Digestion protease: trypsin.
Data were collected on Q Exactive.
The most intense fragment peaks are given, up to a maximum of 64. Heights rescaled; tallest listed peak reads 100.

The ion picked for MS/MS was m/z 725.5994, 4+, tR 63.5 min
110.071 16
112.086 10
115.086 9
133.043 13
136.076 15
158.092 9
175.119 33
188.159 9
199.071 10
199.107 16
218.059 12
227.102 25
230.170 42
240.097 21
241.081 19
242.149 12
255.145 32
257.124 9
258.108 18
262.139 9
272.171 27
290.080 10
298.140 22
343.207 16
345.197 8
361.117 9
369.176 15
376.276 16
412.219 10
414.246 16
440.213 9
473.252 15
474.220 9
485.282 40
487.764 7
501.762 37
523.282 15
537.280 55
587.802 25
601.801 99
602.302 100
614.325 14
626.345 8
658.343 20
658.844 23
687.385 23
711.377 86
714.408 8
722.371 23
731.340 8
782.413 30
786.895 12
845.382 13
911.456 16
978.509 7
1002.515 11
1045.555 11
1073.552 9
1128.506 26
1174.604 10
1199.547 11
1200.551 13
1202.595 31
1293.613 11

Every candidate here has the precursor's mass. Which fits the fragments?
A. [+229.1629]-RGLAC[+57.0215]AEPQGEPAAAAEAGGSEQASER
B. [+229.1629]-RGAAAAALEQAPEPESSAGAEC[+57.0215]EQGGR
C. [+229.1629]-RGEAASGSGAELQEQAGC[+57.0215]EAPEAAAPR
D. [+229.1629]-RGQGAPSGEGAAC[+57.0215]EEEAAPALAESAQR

C; [+229.1629]-RGEAASGSGAELQEQAGC[+57.0215]EAPEAAAPR. The b and y ions that match come to 1 for A, 1 for B, 22 for C and 1 for D.

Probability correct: 99%
Marked peaks: 602.302 = b11^2+i; 601.801 = b11^2; 711.377 = y7; 537.280 = b10^2; 230.170 = cleaved tag; 485.282 = y5; 501.762 = b9^2; 175.119 = y1; 255.145 = y2-NH3; 1202.595 = b11; 782.413 = y8; 272.171 = y2; 1128.506 = y11; 227.102 = internal-PE; 658.844 = b12^2+i; 722.371 = b13^2; 298.140 = internal-EAP; 240.097 = internal-QE-H2O; 658.343 = b12^2; 258.108 = internal-QE; 911.456 = y9; 343.207 = y3; 414.246 = y4; 199.107 = internal-PE-CO; 369.176 = internal-APEA; 473.252 = b8^2; 614.325 = y6; 133.043 = Imm-C(cam); 1200.551 = y12+i; 786.895 = b14^2; 242.149 = internal-LQ; 218.059 = internal-GC[+57.0215]; 1045.555 = a10; 1199.547 = y12; 1002.515 = b9; 1174.604 = a11; 290.080 = internal-C[+57.0215]E; 112.086 = Imm-R-NH3; 257.124 = internal-QAG; 1073.552 = b10; 158.092 = y1-NH3; 440.213 = internal-PEAAA; 361.117 = internal-C[+57.0215]EA; 714.408 = b5; 626.345 = b4-NH3